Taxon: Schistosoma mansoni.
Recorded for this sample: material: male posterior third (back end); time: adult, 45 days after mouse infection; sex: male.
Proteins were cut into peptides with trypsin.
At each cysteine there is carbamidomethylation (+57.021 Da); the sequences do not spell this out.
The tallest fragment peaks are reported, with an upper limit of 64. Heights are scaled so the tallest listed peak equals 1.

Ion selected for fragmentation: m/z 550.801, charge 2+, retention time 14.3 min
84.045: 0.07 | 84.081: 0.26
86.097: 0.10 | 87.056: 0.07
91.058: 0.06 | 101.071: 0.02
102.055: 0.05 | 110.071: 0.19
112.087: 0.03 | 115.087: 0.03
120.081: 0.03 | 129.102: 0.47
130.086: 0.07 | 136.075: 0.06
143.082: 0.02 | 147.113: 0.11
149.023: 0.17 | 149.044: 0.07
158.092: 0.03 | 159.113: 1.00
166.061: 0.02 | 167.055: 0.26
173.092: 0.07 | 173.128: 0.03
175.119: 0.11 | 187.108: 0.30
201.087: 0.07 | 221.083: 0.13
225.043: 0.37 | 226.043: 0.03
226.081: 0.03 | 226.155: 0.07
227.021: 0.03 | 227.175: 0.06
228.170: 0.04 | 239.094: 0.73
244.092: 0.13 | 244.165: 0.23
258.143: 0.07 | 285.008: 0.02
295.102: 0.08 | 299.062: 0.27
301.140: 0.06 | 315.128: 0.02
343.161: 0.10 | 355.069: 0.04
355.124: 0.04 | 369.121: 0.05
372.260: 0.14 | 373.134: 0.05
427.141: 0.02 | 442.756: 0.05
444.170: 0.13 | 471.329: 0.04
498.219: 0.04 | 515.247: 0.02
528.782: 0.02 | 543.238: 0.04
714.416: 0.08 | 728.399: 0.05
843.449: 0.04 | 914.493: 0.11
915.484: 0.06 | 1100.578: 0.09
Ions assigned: y1 +K 147.113, y2 +P 244.165, y3 +K 372.260, y4 +V 471.329, y6 +NE 714.416, y7 +E 843.449, y8 +A 914.493, b2 +SV 187.108, b3 +A 258.143, y1-H2O 129.102, y1-NH3 130.086, y2-H2O 226.155, a2 159.113, AEN internal 315.128, NEV internal 343.161, ENE-H2O internal 355.124, ENE internal 373.134, AENE internal 444.170, imm. E-H2O 84.045, imm. K-NH3 84.081, imm. N 87.056, imm. E 102.055
Likeliest peptide: SVAENEVKPK
Confidence: 0.99
Molecular formula: C47H81N13O17; Calculated mass: 1099.5873 Da; Intensity explained: 48%; Cleavages seen: 7 of 9; From protein: Putative mitotic checkpoint protein bub3 (A0A3Q0KF79); Protein's organism: Schistosoma mansoni